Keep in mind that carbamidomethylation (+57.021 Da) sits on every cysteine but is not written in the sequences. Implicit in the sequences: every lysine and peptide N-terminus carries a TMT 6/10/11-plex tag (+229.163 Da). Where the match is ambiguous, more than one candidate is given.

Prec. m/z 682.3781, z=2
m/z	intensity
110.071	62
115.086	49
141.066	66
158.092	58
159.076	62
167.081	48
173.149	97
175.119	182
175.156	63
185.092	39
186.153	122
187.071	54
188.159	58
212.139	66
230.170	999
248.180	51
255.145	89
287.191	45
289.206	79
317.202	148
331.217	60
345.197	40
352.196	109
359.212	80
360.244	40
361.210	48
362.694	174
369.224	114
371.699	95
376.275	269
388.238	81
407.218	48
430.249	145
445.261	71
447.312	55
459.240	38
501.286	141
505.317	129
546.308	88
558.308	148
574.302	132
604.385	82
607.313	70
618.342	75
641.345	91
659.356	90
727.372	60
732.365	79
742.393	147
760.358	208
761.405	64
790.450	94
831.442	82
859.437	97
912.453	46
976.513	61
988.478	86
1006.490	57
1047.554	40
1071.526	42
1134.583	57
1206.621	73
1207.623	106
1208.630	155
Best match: SAGEGEVEK
ID confidence: confident, 99%
Calculated monoisotopic mass: 1362.7397 Da
Mass error: +1.5 ppm
Explained intensity: 38%
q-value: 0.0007
Residues whose order the peaks leave open: G5-E6
Ions assigned: cleaved tag 230.170, y1 376.275, b1 317.202, b4 574.302, y2 505.317, b7 859.437, y5 790.450, a4 546.308, b8 988.478, y3 604.385, b2 388.238, a1 289.206, b3 445.261, y7 976.513, y8 1047.554, a2 360.244
Probable co-eluting peptide: EAAGTTAAAGTGGATEQPPR, 3+, precursor 681.68. Ions: y1 175.119, y3 369.224, b2 430.249, b3 501.286, b4 558.308, b5 659.356, y6 727.372, b7 831.442, y9 912.453

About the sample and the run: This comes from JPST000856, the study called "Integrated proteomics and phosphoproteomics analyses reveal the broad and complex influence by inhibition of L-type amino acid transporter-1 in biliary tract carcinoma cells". The sample analysed here came from Homo sapiens. Sample details: strain: HuCCT1; material: biliary tract cancer cells; extract: whole proteome. Protein digestion was performed with trypsin. The mass spectrometer used for acquisition was Q Exactive.